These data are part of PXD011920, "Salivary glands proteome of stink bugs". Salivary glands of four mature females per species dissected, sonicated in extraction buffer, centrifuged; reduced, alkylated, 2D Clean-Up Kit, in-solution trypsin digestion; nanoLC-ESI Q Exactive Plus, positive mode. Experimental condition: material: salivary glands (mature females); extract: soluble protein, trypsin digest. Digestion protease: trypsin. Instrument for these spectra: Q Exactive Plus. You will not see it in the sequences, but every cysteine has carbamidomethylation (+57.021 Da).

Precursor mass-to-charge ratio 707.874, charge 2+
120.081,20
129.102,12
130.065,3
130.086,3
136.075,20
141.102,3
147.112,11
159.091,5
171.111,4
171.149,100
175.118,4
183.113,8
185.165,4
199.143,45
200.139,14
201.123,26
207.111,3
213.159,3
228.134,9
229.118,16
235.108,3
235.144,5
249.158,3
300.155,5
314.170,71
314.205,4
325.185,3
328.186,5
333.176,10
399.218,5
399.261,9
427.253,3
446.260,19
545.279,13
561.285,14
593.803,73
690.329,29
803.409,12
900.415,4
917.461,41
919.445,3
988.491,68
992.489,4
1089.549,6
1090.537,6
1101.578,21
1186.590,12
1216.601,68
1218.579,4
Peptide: VVDIANIEDLGEK (prob. 99%)
Modified residues: none | Molecular formula: C61H103N15O23 | Calculated monoisotopic mass: 1413.7351 Da | Share of listed intensity explained: 74% | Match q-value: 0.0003 | Order not shown by the fragments: G11-E12
Identified fragments:
120.081,20 <?>
129.102,12 <y1-H2O>
130.065,3 <?>
130.086,3 <y1-NH3>
136.075,20 <?>
141.102,3 <?>
147.112,11 <y1>
159.091,5 <?>
171.111,4 <internal-LG>
171.149,100 <a2>
175.118,4 <?>
183.113,8 <?>
185.165,4 <?>
199.143,45 <b2>
200.139,14 <internal-NI-CO>
201.123,26 <internal-DI-CO>
207.111,3 <?>
213.159,3 <?>
228.134,9 <internal-NI>
229.118,16 <internal-DI>
235.108,3 <?>
235.144,5 <?>
249.158,3 <?>
300.155,5 <internal-DIA>
314.170,71 <b3>
314.205,4 <?>
325.185,3 <?>
328.186,5 <internal-VDI>
333.176,10 <y3>
399.218,5 <?>
399.261,9 <a4>
427.253,3 <b4>
446.260,19 <y4>
545.279,13 <?>
561.285,14 <y5>
593.803,73 <?>
690.329,29 <y6>
803.409,12 <y7>
900.415,4 <?>
917.461,41 <y8>
919.445,3 <?>
988.491,68 <y9>
992.489,4 <?>
1089.549,6 <?>
1090.537,6 <?>
1101.578,21 <y10>
1186.590,12 <?>
1216.601,68 <y11>
1218.579,4 <?>